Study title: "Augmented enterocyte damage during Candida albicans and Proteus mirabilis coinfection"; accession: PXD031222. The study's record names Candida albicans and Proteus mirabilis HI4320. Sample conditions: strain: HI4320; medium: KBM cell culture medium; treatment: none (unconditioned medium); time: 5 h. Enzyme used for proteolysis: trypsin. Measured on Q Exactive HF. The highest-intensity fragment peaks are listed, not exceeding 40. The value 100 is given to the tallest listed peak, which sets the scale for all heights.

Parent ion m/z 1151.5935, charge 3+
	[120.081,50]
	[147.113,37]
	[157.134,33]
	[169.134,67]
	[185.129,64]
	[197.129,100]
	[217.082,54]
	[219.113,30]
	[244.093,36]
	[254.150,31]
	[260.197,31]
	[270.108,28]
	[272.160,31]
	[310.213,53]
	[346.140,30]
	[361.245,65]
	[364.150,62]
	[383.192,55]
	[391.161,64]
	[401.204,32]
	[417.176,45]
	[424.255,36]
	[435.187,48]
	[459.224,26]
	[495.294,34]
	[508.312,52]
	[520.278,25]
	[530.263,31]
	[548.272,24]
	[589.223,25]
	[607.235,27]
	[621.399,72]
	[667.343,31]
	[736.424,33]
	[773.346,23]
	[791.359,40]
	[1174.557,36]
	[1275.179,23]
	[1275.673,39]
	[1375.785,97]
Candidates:
1. LASEFAGDIPVINAGDGANQHPSQTLLDLFTIK [high]
Chemical formula: C154H242N40O50 | Intensity explained: 87% | Backbone bonds with an ion: 13 of 32 | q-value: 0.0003 | Protein: Aspartate carbamoyltransferase catalytic subunit (pyrB, B4F2M2) | Precursor neutral mass: 3451.759 Da | Residues the ladder does not order: L1-A2, A6-D8, P10-H21, P22-L27
Peak labels:
y(1) 147.113
y(2) 260.197
y(3) 361.245
y(4) 508.312
y(5) 621.399
y(6) 736.424
y(12) 1375.785
y(24) 2+ 1275.179
b(2) 185.129
b(3) 272.160
b(4) 401.204
b(5) 548.272
b(8) 791.359
b(3)-H2O 254.150
b(4)-H2O 383.192
b(5)-H2O 530.263
b(8)-H2O 773.346
a(2) 157.134
a(5) 520.278
PV-CO internal 169.134
PV internal 197.129
SE internal 217.082
FA internal 219.113
AGD internal 244.093
IPV internal 310.213
SEF-H2O internal 346.140
SEF internal 364.150
FAGD internal 391.161
PVIN internal 424.255
ASEF internal 435.187
PVINA internal 495.294
Imm-F 120.081
y(24) 2+ iso1 1275.673